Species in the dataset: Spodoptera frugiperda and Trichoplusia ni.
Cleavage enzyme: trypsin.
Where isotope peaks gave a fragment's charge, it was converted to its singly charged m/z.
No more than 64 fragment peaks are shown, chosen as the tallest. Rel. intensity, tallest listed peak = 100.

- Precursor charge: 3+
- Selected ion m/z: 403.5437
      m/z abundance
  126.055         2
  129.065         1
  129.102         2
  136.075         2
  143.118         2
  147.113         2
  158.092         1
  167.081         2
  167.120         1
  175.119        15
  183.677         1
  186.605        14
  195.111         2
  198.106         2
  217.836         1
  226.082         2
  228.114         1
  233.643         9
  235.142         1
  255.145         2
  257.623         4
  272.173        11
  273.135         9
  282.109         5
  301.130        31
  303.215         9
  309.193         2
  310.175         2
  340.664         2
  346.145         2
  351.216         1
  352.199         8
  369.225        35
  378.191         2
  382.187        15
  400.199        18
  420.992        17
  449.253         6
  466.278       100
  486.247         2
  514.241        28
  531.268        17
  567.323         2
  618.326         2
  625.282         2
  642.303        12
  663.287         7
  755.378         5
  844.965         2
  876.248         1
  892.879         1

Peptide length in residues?
10 amino acid residues.

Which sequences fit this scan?
#1 HYVNQTPPPR (0.99)

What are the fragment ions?
y1: 175.119
y2: 272.173
y3: 369.225
y4: 466.278
y4²⁺: 233.643
y5: 567.323
b2: 301.130
b3: 400.199
b4: 514.241
b4²⁺: 257.623
b5: 642.303
y1-NH3: 158.092
y2-NH3: 255.145
y3-H2O: 351.216
y3-NH3: 352.199
y4-NH3: 449.253
b3-H2O: 382.187
a2: 273.135
a4: 486.247
int. PP-CO: 167.120
int. PP: 195.111
imm Y: 136.075

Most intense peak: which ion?
m/z: 466.278 | Ion: y4 | Description: the last 4 residues (PPPR), charge 1+